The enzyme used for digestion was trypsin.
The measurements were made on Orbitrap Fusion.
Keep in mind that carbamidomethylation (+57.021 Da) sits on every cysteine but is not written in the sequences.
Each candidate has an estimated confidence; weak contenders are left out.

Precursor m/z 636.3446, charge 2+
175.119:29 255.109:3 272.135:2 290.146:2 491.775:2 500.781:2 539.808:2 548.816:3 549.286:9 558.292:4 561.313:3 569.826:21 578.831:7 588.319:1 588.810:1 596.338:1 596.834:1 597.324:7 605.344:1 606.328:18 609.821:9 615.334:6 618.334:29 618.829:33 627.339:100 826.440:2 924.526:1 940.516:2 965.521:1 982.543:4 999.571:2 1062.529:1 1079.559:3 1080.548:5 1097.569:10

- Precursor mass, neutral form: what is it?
  Subtract 1.00728 from the m/z and multiply the result by 2: 1270.675 Da.

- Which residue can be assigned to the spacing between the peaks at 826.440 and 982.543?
  Between the peaks lies a gap of 156.103, matching arginine (R), for which the residue mass is 156.101.

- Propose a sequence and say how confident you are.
  1) DRELQALRDR (0.99)

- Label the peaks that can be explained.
  - y1, 175.119
- y2, 290.146
- y8 2+, 500.781
- y9 2+, 578.831
- b2, 272.135
- b7, 826.440
- b8, 982.543
- b8 2+, 491.775
- b9, 1097.569
- b9 2+, 549.286
- y9-H2O 2+, 569.826
- b2-NH3, 255.109
- b8-NH3, 965.521
- b9-H2O, 1079.559
- b9-NH3, 1080.548
- parent-H2O 2+, 627.339

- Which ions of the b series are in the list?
  b2, b7, b8 and b9.

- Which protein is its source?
  Kinesin-like protein KIF1C (KIF1C, O43896), residues 855 to 864.